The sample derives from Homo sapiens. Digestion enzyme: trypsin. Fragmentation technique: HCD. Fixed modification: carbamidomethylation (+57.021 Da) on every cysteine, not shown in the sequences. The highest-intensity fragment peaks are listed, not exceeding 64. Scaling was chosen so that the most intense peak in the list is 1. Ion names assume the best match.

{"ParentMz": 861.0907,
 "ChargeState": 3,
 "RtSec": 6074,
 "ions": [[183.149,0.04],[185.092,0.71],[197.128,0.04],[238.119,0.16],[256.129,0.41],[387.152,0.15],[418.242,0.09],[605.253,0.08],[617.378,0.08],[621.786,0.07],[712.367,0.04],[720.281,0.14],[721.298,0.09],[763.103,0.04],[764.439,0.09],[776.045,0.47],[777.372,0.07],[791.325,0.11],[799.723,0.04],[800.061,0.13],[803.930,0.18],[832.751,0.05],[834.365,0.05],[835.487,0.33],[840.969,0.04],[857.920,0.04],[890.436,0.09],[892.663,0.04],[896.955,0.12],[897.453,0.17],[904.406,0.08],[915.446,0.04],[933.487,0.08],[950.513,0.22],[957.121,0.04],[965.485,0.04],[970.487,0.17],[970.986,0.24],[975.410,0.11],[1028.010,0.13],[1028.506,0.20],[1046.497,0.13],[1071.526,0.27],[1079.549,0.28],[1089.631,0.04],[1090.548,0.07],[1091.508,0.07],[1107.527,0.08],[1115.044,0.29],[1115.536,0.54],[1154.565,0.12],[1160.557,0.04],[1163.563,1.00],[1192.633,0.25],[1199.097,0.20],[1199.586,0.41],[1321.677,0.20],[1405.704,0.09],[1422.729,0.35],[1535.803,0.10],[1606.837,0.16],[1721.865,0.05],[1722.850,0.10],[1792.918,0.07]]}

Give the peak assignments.
617.378 y5
764.439 y6 +F
835.487 y7 +A
418.242 y7(2+)
950.513 y8 +D
1079.549 y9 +E
1192.633 y10 +L
1321.677 y11 +E
1422.729 y12 +T
1535.803 y13 +I
1606.837 y14 +A
803.930 y14(2+)
1721.865 y15 +D
1792.918 y16 +A
896.955 y16(2+)
970.487 y17(2+) +F
1028.010 y18(2+) +D
1071.526 y19(2+) +S
1115.044 y20(2+) +S
1163.563 y21(2+) +P
776.045 y21(3+)
1199.097 y22(2+) +A
799.723 y22(3+)
185.092 b2 +SP
256.129 b3 +A
975.410 b10
933.487 y8-NH3
1405.704 y12-NH3
1154.565 y21-H2O(2+)
238.119 b3-H2O
387.152 internal PSSD
605.253 internal PSSDFA
897.453 y16(2+) M+1
970.986 y17(2+) M+1
1028.506 y18(2+) M+1
1115.536 y20(2+) M+1

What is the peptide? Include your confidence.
{"SPAPSSDFADAITELEDAFSRQVK": "almost certain"}